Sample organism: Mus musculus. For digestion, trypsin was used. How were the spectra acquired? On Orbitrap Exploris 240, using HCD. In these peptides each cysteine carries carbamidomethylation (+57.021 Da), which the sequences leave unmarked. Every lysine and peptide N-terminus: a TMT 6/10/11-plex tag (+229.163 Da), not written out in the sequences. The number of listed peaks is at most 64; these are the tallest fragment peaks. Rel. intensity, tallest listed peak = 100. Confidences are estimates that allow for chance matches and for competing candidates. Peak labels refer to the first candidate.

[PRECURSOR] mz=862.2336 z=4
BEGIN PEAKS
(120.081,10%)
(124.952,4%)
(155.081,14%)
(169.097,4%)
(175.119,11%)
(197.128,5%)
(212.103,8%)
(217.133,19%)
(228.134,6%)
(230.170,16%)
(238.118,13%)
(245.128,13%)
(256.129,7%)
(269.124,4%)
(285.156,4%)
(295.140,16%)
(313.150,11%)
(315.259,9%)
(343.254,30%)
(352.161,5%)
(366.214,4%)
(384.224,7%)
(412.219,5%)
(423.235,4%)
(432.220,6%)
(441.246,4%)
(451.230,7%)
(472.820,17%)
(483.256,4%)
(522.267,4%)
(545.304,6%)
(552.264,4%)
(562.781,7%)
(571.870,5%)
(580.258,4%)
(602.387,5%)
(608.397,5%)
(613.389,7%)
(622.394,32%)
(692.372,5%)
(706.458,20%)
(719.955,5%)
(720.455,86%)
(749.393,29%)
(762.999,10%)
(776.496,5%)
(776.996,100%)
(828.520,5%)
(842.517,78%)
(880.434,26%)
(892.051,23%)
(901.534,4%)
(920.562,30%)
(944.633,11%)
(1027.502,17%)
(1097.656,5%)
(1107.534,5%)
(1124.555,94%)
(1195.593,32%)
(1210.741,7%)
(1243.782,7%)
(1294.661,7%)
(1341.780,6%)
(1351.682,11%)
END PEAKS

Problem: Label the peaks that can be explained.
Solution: 777.00: b10++ | 1124.56: y9 | 720.46: b9++ | 842.52: b11++ | 622.39: b7++ | 1195.59: y10 | 920.56: b13++ | 343.25: b1 | 749.39: y6 | 880.43: y7 | 892.05: b12++ | 217.13: internal-PF-CO | 1027.50: y8 | 472.82: b4++ | 230.17: cleaved tag | 155.08: internal-GP | 238.12: internal-PGT-H2O | 245.13: internal-PF | 175.12: y1 | 313.15: internal-GPGT | 1351.68: y12 | 944.63: b4 | 120.08: imm F | 315.26: a1 | 212.10: internal-GPG | 562.78: y9++ | 613.39: b7-H2O++ | 256.13: internal-PGT | 1243.78: b7 | 1294.66: y11 | 432.22: y3 | 545.30: y4 | 228.13: internal-GVA | 692.37: y5 | 602.39: internal-PFK | 412.22: internal-PGTGV | 1107.53: y9-NH3 | 571.87: b6++ | 197.13: internal-PV | 169.10: internal-AP | 580.26: internal-PFMGF | 483.26: internal-PGTGVA | 901.53: internal-PFKPTT

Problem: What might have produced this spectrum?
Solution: LPFKPTTPVIMVGPGTGVAPFMGFIQER, firm

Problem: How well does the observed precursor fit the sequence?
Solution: The calculated m/z comes out at 862.2341, for an error of -0.5 ppm.